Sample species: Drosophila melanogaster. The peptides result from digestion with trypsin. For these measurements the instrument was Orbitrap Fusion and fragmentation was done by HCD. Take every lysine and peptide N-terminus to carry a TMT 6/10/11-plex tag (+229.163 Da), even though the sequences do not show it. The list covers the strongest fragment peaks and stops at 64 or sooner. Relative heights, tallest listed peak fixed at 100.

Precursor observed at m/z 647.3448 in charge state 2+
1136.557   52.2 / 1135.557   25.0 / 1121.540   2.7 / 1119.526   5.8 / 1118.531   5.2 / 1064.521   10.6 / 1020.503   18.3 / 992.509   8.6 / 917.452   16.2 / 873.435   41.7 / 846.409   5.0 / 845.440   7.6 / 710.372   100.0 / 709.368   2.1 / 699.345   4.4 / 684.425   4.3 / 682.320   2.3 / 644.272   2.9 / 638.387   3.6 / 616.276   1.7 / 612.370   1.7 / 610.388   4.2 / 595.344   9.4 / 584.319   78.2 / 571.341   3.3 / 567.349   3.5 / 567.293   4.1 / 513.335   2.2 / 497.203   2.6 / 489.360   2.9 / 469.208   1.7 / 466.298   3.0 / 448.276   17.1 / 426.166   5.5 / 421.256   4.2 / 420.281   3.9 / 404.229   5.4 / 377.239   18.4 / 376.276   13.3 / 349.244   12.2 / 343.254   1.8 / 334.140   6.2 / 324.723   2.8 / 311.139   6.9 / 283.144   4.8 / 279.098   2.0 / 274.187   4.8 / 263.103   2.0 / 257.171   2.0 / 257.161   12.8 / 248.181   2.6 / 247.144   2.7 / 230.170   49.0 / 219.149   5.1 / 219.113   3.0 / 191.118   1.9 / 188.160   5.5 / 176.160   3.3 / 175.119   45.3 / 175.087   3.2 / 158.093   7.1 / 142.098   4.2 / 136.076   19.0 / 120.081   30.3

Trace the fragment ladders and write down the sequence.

Neutral mass 1292.675 Da (precursor m/z 647.3448, 2+).

y ladder, read from the C-terminal end, beginning with water plus a proton (19.018):
y1 175.119: +156.101 = R
y2 274.187: +99.068 = V
y3 421.256: +147.069 = F
y4 584.319: +163.063 = Y
y5 699.345: +115.026 = D
y6 846.409: +147.064 = F
y7 917.452: +71.043 = A
The whole peptide (MH+) lies 376.23 above the last y ion, matching F with the terminal +229.16

b fragments, read from the N-terminus, starting with one proton (1.007):
b1 377.239: +376.232 = F with the terminal +229.16
b2 448.276: +71.037 = A
b3 595.344: +147.068 = F
b4 710.372: +115.028 = D
b5 873.435: +163.063 = Y
b6 1020.503: +147.068 = F
From the last b ion to the whole peptide (MH+, less water): 255.17 = possibly R + V

Spectrum assigned to FAFDYFVR (calc. 1292.676 Da).

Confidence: 0.99
Labelled peaks: 710.372 b4+; 584.319 y4+; 230.170 intact tag; 175.119 y1+; 873.435 b5+; 120.081 F immonium; 136.076 Y immonium; 377.239 b1+; 1020.503 b6+; 448.276 b2+; 917.452 y7+; 257.161 y2-NH3+; 349.244 a1+; 595.344 b3+; 992.509 a6+; 845.440 a5+; 158.093 y1-NH3+; 311.139 int. YF; 334.140 int. AFD; 426.166 int. FDY; 404.229 y3-NH3+; 219.149 int. FV-CO; 846.409 y6+; 283.144 int. YF-CO; 274.187 y2+; 699.345 y5+; 421.256 y3+; 567.293 y4-NH3+; 420.281 a2+; 567.349 a3+; 219.113 int. AF; 247.144 int. FV; 497.203 int. AFDY; 682.320 y5-NH3+; 263.103 int. FD; 279.098 int. DY; 191.118 int. AF-CO